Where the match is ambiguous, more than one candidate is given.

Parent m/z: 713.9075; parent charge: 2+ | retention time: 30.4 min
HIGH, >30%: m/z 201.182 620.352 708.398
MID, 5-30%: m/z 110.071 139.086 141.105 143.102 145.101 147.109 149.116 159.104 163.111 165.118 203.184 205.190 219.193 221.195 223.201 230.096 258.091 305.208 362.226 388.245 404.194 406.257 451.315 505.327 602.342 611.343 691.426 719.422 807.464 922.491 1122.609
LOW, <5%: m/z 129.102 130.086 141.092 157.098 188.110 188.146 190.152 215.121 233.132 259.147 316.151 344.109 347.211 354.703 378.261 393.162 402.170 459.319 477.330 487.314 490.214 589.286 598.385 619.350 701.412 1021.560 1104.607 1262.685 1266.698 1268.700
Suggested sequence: [iTRAQ8plex]-TVDVPC[Carbamidomethyl]K[iTRAQ8plex] - 0.99
Modifications: an iTRAQ 8-plex tag on the N-terminus, carbamidomethylation on C6 and an iTRAQ 8-plex tag on K7 | Elemental formula: C48[13C]14H107N15[15N]2O18S | Matched intensity: 46% | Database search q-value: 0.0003 | Protein's organism: Capra hircus | Precursor neutral mass: 1425.800 Da | Stretches of unproven order: none
Peak identities:
- 230.096: PC[Carbamidomethyl]-CO internal
- 258.091: PC[Carbamidomethyl] internal
- 378.261: a1
- 406.257: b1
- 451.315: y1
- 477.330: a2
- 487.314: b2-H2O
- 505.327: b2
- 602.342: b3-H2O
- 611.343: y2
- 620.352: b3
- 691.426: a4
- 701.412: b4-H2O
- 708.398: y3
- 719.422: b4
- 807.464: y4
- 922.491: y5
- 1021.560: y6

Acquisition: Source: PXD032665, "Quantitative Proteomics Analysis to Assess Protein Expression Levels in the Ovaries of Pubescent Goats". Source organism: Capra hircus. Experimental condition: strain: Anhui white goat; material: ovary; itraq mix: prepubertal and pubertal ovaries. Protease: trypsin. The spectra were recorded on Q Exactive HF.